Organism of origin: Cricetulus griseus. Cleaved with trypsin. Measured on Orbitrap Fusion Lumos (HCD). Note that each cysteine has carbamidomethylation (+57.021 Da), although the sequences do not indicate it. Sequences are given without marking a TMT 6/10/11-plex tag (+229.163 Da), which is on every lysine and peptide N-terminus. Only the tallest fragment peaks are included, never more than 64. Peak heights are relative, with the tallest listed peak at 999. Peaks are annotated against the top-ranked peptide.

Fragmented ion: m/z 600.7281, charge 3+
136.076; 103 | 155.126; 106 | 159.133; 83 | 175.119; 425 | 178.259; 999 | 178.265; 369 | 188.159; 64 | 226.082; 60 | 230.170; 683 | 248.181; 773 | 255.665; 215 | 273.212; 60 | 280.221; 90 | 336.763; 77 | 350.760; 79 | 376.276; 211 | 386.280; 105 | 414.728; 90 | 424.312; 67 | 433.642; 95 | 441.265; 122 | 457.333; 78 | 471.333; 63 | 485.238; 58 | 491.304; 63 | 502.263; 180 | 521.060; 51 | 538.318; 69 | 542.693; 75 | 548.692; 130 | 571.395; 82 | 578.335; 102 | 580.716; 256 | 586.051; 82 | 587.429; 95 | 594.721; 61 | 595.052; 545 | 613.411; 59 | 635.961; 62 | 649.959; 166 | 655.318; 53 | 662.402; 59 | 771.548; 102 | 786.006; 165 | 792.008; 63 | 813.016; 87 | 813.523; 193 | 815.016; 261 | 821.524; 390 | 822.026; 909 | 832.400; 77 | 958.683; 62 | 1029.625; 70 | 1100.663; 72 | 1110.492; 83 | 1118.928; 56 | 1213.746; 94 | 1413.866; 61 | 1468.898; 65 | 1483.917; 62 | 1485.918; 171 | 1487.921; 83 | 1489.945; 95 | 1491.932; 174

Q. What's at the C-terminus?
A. Residue: arginine (R).

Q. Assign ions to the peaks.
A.
| m/z | ion |
|---|---|
| 175.119 | y1 +R |
| 502.263 | y4 +PTE |
| 1029.625 | y7 +GLK |
| 1100.663 | y8 +A |
| 1213.746 | y9 +L |
| 587.429 | b1 +K |
| 350.760 | b2^2 +L |
| 771.548 | b3 +A |
| 386.280 | b3^2 |
| 471.333 | b5^2 +GL |
| 649.959 | b6^2 +K |
| 813.523 | b9^2 +PTE |
| 485.238 | y4-17 |
| 594.721 | parent-18^3 |
| 595.052 | parent-17^3 |
| 230.170 | whole tag |

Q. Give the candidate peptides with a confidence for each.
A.
* KLAGLKPTER: 0.99

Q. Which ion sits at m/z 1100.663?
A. The m/z 1100.663 peak is y8, meaning the last 8 residues (AGLKPTER), charge 1+.